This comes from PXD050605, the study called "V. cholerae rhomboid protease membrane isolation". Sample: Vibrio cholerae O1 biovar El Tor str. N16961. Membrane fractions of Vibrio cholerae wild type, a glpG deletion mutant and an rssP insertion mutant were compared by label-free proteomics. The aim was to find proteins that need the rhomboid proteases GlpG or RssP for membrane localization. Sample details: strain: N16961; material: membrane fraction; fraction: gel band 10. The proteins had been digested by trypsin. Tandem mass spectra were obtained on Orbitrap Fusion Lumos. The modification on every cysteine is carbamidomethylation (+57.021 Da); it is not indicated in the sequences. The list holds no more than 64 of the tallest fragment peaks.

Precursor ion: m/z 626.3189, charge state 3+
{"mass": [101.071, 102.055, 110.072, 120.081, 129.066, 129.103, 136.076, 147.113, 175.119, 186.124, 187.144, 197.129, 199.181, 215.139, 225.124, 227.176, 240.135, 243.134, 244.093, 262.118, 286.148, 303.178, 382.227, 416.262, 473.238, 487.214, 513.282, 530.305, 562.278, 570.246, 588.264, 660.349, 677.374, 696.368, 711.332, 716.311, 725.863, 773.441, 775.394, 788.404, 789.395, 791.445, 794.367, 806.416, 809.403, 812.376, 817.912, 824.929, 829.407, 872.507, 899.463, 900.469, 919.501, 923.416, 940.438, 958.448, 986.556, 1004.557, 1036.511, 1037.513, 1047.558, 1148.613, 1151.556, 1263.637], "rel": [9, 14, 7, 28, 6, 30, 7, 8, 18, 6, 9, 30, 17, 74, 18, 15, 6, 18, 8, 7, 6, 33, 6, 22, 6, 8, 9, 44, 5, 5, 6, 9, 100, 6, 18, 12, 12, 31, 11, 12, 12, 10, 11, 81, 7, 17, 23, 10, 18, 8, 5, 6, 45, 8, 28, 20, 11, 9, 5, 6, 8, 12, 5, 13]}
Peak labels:
  175.119 y1
  303.178 y3
  416.262 y4
  530.305 y5
  677.374 y6
  806.416 y7
  919.501 y8
  1047.558 y9
  1148.613 y10
  1263.637 y11
  696.368 y12 2+
  789.395 y14 2+
  817.912 y15 2+
  243.134 b2
  958.448 b9
  286.148 y3-NH3
  513.282 y5-NH3
  660.349 y6-NH3
  788.404 y7-H2O
  809.403 y15-NH3 2+
  225.124 b2-H2O
  711.332 b7-H2O
  812.376 b8-H2O
  940.438 b9-H2O
  102.055 a1
  215.139 a2
  129.066 GA internal
  244.093 GGE internal
  262.118 FN internal
  473.238 KDTQ internal
  101.071 imm(Q)
  120.081 imm(F)
Best hit: ELGGEKDTQLEFNLGAR
Estimated probability: 99%
Other possibilities: n/a
Mods: none
Calculated mass: 1875.9327 Da
Share of listed intensity explained: 68%
Protein match: Outer membrane protein beta-barrel domain-containing protein (VC_A0734, Q9KLK9)
Location: 105-121
Precursor neutral mass: 1875.935 Da
Order not shown by the fragments: E1-L2, G4-E5, G15-A16